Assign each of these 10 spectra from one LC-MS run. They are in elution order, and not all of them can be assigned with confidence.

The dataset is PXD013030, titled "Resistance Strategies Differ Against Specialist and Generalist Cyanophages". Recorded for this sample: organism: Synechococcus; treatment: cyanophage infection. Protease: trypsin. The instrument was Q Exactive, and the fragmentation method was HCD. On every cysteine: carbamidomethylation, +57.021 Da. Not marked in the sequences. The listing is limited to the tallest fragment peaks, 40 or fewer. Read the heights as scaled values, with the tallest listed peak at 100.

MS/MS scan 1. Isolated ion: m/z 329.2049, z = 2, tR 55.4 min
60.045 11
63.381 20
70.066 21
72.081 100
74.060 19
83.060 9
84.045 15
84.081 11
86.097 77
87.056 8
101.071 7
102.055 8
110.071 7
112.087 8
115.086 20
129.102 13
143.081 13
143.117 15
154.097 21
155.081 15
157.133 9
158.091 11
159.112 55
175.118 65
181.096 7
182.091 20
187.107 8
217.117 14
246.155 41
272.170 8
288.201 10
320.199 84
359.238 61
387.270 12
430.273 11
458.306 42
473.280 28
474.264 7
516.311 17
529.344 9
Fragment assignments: nothing assigned
Sequence: no peptide assigned

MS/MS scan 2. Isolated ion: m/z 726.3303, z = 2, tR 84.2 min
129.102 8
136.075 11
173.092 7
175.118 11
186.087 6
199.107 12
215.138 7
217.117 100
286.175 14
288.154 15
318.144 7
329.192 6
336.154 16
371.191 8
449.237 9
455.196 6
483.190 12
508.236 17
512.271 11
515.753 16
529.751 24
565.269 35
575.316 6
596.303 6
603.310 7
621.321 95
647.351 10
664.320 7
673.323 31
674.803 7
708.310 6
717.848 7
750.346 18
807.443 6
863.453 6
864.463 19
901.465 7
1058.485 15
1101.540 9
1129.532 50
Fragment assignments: nothing assigned
Sequence: no peptide assigned

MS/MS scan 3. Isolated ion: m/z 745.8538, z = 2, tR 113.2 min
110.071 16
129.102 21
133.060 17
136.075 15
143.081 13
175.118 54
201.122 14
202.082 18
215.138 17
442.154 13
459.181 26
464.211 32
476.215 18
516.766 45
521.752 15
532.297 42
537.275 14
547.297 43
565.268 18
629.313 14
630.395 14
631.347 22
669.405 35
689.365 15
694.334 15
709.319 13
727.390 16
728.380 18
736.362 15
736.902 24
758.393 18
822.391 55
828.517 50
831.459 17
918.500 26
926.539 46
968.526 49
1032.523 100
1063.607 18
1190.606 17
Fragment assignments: nothing assigned
Sequence: unassigned

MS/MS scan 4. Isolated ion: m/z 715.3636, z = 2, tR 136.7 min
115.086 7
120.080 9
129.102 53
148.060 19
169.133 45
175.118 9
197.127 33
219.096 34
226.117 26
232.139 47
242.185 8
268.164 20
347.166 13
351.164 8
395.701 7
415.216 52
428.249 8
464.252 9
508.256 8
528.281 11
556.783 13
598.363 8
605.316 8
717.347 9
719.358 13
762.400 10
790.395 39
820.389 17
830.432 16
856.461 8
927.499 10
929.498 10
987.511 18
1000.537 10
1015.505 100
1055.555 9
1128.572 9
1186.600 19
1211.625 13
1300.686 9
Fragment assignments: nothing assigned
Sequence: unknown

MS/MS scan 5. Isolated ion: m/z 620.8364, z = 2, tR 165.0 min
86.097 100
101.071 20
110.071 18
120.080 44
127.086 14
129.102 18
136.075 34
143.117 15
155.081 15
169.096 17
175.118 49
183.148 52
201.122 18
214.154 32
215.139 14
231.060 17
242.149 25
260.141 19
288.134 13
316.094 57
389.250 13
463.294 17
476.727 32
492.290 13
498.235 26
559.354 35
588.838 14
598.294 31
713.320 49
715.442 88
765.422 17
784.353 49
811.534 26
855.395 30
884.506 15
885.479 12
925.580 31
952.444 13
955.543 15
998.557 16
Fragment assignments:
86.097,imm L/I
715.442,y(7)
316.094,b(3)
175.118,y(1)
559.354,y(5)
925.580,y(9)
101.071,imm Q
463.294,y(9)++
588.838,precursor-CH4SO++
389.250,y(3)
Sequence: [-17.0265]-QGM[+15.9949]PIGVAVTLR
Posterior probability: 90%

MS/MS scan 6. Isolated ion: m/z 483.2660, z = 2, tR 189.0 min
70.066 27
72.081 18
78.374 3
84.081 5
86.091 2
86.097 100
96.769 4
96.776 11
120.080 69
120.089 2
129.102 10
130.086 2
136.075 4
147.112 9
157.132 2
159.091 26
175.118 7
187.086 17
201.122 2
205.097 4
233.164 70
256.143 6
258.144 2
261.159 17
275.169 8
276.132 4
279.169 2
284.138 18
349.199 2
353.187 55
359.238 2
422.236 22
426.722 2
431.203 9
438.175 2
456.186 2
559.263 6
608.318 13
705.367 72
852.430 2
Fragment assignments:
86.097,imm L/I
705.367,y(5)
233.164,a(2)
120.080,imm F
353.187,y(5)++
70.066,imm P
159.091,imm W
422.236,y(3)
284.138,internal PW
261.159,b(2)
608.318,y(4)
129.102,y(1)-H2O
431.203,internal FPW
147.112,y(1)
275.169,y(2)
256.143,internal PW-CO
559.263,internal PWFQ
84.081,imm K-NH3
276.132,internal FQ
852.430,y(6)
258.144,y(2)-NH3
426.722,y(6)++
130.086,y(1)-NH3
Sequence: IFPWFQK
Posterior probability: 95%

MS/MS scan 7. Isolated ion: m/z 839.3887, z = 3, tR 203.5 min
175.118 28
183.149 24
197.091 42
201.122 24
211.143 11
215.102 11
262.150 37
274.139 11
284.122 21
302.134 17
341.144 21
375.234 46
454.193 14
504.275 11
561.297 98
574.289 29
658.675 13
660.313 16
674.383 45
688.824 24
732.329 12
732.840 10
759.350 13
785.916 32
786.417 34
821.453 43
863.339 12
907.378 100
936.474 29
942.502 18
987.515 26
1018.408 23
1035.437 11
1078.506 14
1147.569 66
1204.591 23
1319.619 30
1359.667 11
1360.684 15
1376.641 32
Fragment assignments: nothing assigned
Sequence: no confident match

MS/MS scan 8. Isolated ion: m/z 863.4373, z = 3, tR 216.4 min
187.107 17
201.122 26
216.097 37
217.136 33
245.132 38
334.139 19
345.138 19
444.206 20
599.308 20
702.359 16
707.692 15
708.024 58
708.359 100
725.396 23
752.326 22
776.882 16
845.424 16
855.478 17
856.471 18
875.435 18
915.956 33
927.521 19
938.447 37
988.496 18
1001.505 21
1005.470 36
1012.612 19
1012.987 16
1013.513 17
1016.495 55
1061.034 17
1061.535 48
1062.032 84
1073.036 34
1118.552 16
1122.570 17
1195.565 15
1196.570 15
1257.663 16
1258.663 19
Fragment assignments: nothing assigned
Sequence: none found

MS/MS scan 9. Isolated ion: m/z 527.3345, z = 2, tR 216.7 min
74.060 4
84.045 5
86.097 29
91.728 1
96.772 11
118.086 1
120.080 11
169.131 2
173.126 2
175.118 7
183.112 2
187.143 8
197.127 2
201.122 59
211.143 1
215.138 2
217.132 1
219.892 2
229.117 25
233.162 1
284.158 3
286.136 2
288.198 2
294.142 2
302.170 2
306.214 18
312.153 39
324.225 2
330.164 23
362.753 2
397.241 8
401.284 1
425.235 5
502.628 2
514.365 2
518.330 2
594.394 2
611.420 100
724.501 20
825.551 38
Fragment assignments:
611.420,y(5)
201.122,a(2)
312.153,b(3)-H2O
825.551,y(7)
86.097,imm L/I
229.117,b(2)
330.164,b(3)
724.501,y(6)
306.214,y(5)++
187.143,internal LT-CO
175.118,y(1)
425.235,b(4)-H2O
74.060,imm T
215.138,internal LT
324.225,internal LPL
302.170,a(3)
197.127,internal LT-H2O
514.365,y(4)
518.330,precursor-H2O++
288.198,y(2)
594.394,y(5)-NH3
362.753,y(6)++
211.143,internal LP
401.284,y(3)
Sequence: DLTLPLLIR
Posterior probability: 98%

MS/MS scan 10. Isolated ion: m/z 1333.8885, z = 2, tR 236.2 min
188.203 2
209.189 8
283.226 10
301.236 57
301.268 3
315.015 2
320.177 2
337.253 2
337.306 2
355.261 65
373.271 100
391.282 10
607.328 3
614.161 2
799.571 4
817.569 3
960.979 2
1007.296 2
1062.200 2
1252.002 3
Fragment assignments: nothing assigned
Sequence: unassigned